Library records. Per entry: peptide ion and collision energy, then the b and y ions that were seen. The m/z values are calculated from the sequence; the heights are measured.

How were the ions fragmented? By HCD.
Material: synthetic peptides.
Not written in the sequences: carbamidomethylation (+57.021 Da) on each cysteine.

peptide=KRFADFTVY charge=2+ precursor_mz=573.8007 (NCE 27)
- 182.081 59.0 "y1+"
- 281.150 46.0 "y2+"
- 285.203 4.0 "b2+"
- 309.672 2.0 "b5++"
- 382.197 2.0 "y3+"
- 383.206 5.0 "b6++"
- 433.730 72.0 "b7++"
- 483.264 100.0 "b8++"
- 503.309 5.0 "b4+"
- 529.266 2.0 "y4+"
- 618.336 30.0 "b5+"
- 765.404 26.0 "b6+"
- 866.452 88.0 "b7+"
- 965.520 55.0 "b8+"
- 1018.499 2.0 "y8+"

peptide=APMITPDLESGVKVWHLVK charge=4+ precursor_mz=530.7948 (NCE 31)
- 147.113 31.4 "y1+"
- 169.097 17.7 "b2+"
- 246.181 23.5 "y2+"
- 261.162 11.8 "y6+++"
- 300.138 19.6 "b3+"
- 359.265 13.7 "y3+"
- 384.901 15.7 "y10+++"
- 413.222 21.6 "b4+"
- 455.287 5.9 "y7++"
- 496.324 9.8 "y4+"
- 514.269 43.1 "b5+"
- 533.332 17.7 "y9++"
- 536.303 39.2 "y14+++"
- 569.986 3.9 "y15+++"
- 576.848 100.0 "y10++"
- 641.369 49.0 "y11++"
- 682.404 23.5 "y5+"
- 697.911 31.4 "y12++"
- 726.349 39.2 "b7+"
- 755.425 21.6 "y13++"
- 781.472 21.6 "y6+"
- 803.951 35.3 "y14++"
- 839.433 11.8 "b8+"
- 854.475 11.8 "y15++"
- 909.567 17.7 "y7+"

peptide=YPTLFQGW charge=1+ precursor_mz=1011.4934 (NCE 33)
- 205.097 25.0 "y1+"
- 261.123 42.0 "b2+"
- 262.119 9.0 "y2+"
- 362.171 100.0 "b3+"
- 390.177 19.0 "y3+"
- 475.255 49.0 "b4+"
- 537.246 10.0 "y4+"
- 622.324 30.0 "b5+"
- 750.382 24.0 "b6+"
- 807.404 7.0 "b7+"
- 848.430 15.0 "y7+"

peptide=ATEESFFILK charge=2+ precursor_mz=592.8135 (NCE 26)
- 147.113 13.0 "y1+"
- 173.092 38.0 "b2+"
- 260.197 19.0 "y2+"
- 302.135 5.0 "b3+"
- 373.281 12.0 "y3+"
- 377.729 2.0 "y6++"
- 431.177 6.0 "b4+"
- 506.771 5.0 "y8++"
- 518.209 2.0 "b5+"
- 520.349 19.0 "y4+"
- 557.295 18.0 "y9++"
- 665.278 1.0 "b6+"
- 667.418 17.0 "y5+"
- 754.450 53.0 "y6+"
- 812.346 2.0 "b7+"
- 883.492 74.0 "y7+"
- 925.430 2.0 "b8+"
- 1012.535 100.0 "y8+"
- 1113.583 6.0 "y9+"

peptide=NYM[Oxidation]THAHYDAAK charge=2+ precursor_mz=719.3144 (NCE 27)
- 147.113 82.0 "y1+"
- 218.150 53.0 "y2+"
- 278.114 42.0 "b2+"
- 289.187 100.0 "y3+"
- 404.214 38.0 "y4+"
- 425.149 38.0 "b3+"
- 526.197 12.0 "b4+"
- 567.277 22.0 "y5+"
- 575.225 48.0 "b9++"
- 580.761 72.0 "y10++"
- 610.743 81.0 "b10++"
- 646.262 76.0 "b11++"
- 662.293 52.0 "y11++"
- 663.255 13.0 "b5+"
- 704.336 90.0 "y6+"
- 734.293 48.0 "b6+"
- 775.373 87.0 "y7+"
- 871.352 17.0 "b7+"
- 912.432 70.0 "y8+"
- 1013.480 100.0 "y9+"
- 1034.415 16.0 "b8+"
- 1149.442 57.0 "b9+"
- 1160.515 17.0 "y10+"
- 1291.516 20.0 "b11+"

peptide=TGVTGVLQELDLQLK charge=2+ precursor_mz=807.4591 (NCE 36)
- 147.113 18.0 "y1+"
- 159.076 60.0 "b2+"
- 258.145 100.0 "b3+"
- 260.197 29.0 "y2+"
- 359.193 20.0 "b4+"
- 416.214 35.0 "b5+"
- 501.340 59.0 "y4+"
- 515.282 16.0 "b6+"
- 616.366 35.0 "y5+"
- 729.451 32.0 "y6+"
- 858.493 46.0 "y7+"
- 986.552 30.0 "y8+"
- 1099.636 65.0 "y9+"
- 1198.704 9.0 "y10+"
- 1255.726 21.0 "y11+"
- 1356.773 17.0 "y12+"

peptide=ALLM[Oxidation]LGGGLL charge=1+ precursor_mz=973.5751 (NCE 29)
- 185.128 6.0 "b2+"
- 245.186 1.0 "y2+"
- 298.213 34.0 "b3+"
- 359.229 1.0 "y4+"
- 416.250 7.0 "y5+"
- 445.248 100.0 "b4+"
- 529.334 43.0 "y6+"
- 558.332 41.0 "b5+"
- 615.353 21.0 "b6+"
- 672.375 16.0 "b7+"
- 676.370 24.0 "y7+"
- 729.396 64.0 "b8+"
- 789.454 14.0 "y8+"
- 842.480 41.0 "b9+"

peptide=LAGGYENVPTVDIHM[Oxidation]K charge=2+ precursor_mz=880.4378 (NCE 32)
- 147.113 2.0 "y1+"
- 185.128 7.0 "b2+"
- 242.150 2.0 "b3+"
- 294.148 11.0 "y2+"
- 299.171 4.0 "b4+"
- 431.207 26.0 "y3+"
- 462.235 4.0 "b5+"
- 478.747 3.0 "y8++"
- 544.291 16.0 "y4+"
- 591.277 6.0 "b6+"
- 659.318 12.0 "y5+"
- 705.320 8.0 "b7+"
- 758.387 4.0 "y6+"
- 788.377 4.0 "y14++"
- 804.389 16.0 "b8+"
- 859.434 4.0 "y7+"
- 956.487 100.0 "y8+"
- 1055.555 9.0 "y9+"
- 1169.598 8.0 "y10+"
- 1216.584 2.0 "b12+"
- 1298.641 7.0 "y11+"
- 1461.704 3.0 "y12+"

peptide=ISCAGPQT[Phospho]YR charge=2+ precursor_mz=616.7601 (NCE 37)
- 175.119 100.0 "y1+"
- 201.123 29.0 "b2+"
- 338.182 89.0 "y2+"
- 372.657 13.0 "y5++"
- 744.308 27.0 "y5+"
- 801.329 63.0 "y6+"
- 872.366 57.0 "y7+"
- 1119.429 17.0 "y9+"

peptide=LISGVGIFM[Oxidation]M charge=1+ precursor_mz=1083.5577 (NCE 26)
- 227.175 2.0 "b2+"
- 297.094 38.0 "y2+"
- 314.207 2.0 "b3+"
- 371.229 6.0 "b4+"
- 444.162 100.0 "y3+"
- 470.297 12.0 "b5+"
- 527.319 87.0 "b6+"
- 557.246 13.0 "y4+"
- 614.268 64.0 "y5+"
- 640.403 73.0 "b7+"
- 713.336 19.0 "y6+"
- 770.358 44.0 "y7+"
- 787.471 39.0 "b8+"
- 857.390 83.0 "y8+"
- 934.507 30.0 "b9+"
- 970.474 3.0 "y9+"

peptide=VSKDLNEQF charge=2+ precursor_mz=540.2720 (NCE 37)
- 166.086 100.0 "y1+"
- 187.108 20.0 "b2+"
- 294.145 10.0 "y2+"
- 315.203 4.0 "b3+"
- 329.182 3.0 "b6++"
- 393.703 7.0 "b7++"
- 423.187 1.0 "y3+"
- 430.230 30.0 "b4+"
- 543.314 23.0 "b5+"
- 657.357 22.0 "b6+"
- 786.399 15.0 "b7+"
- 893.436 6.0 "y7+"
- 914.458 3.0 "b8+"
- 980.468 9.0 "y8+"

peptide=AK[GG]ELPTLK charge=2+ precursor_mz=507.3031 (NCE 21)
- 147.113 15.0 "y1+"
- 260.197 5.0 "y2+"
- 314.182 38.0 "b2+"
- 361.245 4.0 "y3+"
- 443.225 17.0 "b3+"
- 458.297 51.0 "y4+"
- 471.785 26.0 "y7++"
- 556.309 26.0 "b4+"
- 571.381 26.0 "y5+"
- 653.362 3.0 "b5+"
- 700.424 100.0 "y6+"
- 754.409 5.0 "b6+"
- 867.493 21.0 "b7+"

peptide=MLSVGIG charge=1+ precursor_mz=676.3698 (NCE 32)
- 189.123 28.9 "y2+"
- 245.132 100.0 "b2+"
- 246.145 28.9 "y3+"
- 332.164 86.5 "b3+"
- 345.213 19.2 "y4+"
- 431.232 5.8 "b4+"
- 432.245 9.6 "y5+"
- 488.254 44.2 "b5+"
- 601.338 5.8 "b6+"

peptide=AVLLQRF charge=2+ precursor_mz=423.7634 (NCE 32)
- 166.086 4.0 "y1+"
- 171.113 29.0 "b2+"
- 284.197 6.0 "b3+"
- 322.187 4.0 "y2+"
- 338.711 1.0 "y5++"
- 450.246 36.0 "y3+"
- 563.330 62.0 "y4+"
- 676.414 100.0 "y5+"
- 775.482 4.0 "y6+"